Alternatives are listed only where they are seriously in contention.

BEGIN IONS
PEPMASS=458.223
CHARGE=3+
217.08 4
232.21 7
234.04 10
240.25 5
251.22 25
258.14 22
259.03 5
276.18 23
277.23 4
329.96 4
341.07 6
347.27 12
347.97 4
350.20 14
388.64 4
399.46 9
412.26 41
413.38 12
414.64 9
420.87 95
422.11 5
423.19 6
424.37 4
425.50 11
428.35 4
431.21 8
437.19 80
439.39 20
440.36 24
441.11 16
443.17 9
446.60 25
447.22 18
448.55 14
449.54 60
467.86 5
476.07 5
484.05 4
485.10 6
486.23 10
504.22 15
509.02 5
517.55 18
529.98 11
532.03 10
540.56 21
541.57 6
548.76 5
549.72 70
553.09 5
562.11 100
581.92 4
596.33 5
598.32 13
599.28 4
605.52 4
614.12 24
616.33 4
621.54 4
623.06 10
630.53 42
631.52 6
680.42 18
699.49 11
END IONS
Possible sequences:
1) LHKQADM(ox)QEEK - firm
Modified residues: oxidation on M7
Elemental formula: C56H93N17O21S
Calculated mass: 1371.6453 Da
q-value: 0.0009
Protein match: Puromycin-sensitive aminopeptidase (Npepps, Q11011)
Neutral mass: 1371.647 Da
Residues the ladder does not order: K3-D6, M7-E9
Assigned peaks: b2 251.22; y2 276.18; b6++ 347.27; b7++ or y10+++ 420.87; b9++ 549.72; y9++ 562.11; b10++ 614.12; y10++ 630.53; y5 680.42

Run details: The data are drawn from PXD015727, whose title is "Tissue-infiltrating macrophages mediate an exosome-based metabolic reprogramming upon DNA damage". The specimen is from Mus musculus. Sample conditions: run type: fraction series; material: bone marrow-derived macrophage conditioned medium; medium: serum-free medium; time: 24 hours culture; extract: SDS-PAGE gel slices, in-gel trypsin digest. Proteolytic enzyme: trypsin. MS instrument: LTQ Orbitrap. Fragment masses are of low resolution, good to about 0.5 m/z.